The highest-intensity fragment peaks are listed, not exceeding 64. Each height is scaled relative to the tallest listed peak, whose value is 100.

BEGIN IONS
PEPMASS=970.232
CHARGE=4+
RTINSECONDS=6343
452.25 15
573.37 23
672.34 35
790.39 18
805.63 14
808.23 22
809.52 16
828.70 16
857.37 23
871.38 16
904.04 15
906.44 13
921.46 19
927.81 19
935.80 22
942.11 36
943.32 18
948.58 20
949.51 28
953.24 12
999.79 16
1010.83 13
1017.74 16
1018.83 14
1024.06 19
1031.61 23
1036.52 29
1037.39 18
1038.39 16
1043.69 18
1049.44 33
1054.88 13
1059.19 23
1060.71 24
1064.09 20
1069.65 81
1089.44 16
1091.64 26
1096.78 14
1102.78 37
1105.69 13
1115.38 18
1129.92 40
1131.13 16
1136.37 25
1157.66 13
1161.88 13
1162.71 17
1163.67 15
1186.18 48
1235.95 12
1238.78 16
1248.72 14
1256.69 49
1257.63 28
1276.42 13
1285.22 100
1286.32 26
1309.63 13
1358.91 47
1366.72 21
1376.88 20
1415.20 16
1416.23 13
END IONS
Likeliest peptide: (tmt)-FDDNSIQLFGPGIQPHHC(nem)DLTNMDGVVTVTPR, probability 0.99
Mods: a TMT 6/10/11-plex tag on the N-terminus and N-ethylmaleimide on C18
Source protein: Afadin (Afdn, Q9QZQ1)
Location: 433-464
Species: Mus musculus
Precursor neutral mass: 3876.899 Da
Annotated peaks: 573.37 [y5]; 672.34 [y6]; 790.39 [b5-H2O]; 808.23 [b5]; 921.46 [b6]; 942.11 [y16++]; 1010.83 [y17++]; 1049.44 [b7]; 1059.19 [y18++]; 1069.65 [b26+++]; 1102.78 [b27+++]; 1129.92 [y30+++]; 1136.37 [b28+++]; 1162.71 [b8]; 1163.67 [b8 isotope]; 1238.78 [b19++]; 1256.69 [y22++]; 1285.22 [y23++]; 1309.63 [b9]; 1358.91 [y24++]; 1366.72 [b10]; 1415.20 [y25++]

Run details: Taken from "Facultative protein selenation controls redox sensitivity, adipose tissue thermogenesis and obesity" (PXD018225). Sample origin: Mus musculus. Enzymatic digestion was performed using trypsin. Run on LTQ Orbitrap Velos, fragmented with CID. Fragment m/z values are accurate only to about 0.5.